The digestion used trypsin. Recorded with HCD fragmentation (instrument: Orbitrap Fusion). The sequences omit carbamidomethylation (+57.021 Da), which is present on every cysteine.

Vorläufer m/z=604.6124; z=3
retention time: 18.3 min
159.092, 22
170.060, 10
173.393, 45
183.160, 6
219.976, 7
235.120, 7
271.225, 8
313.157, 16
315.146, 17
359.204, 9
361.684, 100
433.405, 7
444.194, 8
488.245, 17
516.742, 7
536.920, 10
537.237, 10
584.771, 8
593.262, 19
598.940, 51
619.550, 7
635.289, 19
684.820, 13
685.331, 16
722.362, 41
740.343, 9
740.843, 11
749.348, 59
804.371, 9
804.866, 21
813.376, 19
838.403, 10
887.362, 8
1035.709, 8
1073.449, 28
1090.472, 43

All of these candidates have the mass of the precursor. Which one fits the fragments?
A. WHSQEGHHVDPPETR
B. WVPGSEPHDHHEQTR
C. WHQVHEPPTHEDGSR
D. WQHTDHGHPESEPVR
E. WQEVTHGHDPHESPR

Candidate E. Matched b and y fragment ions: 1 for A, 1 for B, 1 for C, 3 for D and 13 for E.

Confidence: 99%
Peak annotations: 159.092 (imm. W); 235.120 (int(PH)); 313.157 (y5++); 315.146 (b2); 359.204 (y3); 361.684 (y6++); 444.194 (b3); 488.245 (y4); 584.771 (y10++); 598.940 (parent-NH3+++); 635.289 (y11++); 684.820 (y12++); 722.362 (y6); 740.343 (y13-H2O++); 740.843 (y13-NH3++); 749.348 (y13++); 804.371 (y14-H2O++); 804.866 (y14-NH3++); 813.376 (y14++); 1073.449 (b9-NH3); 1090.472 (b9)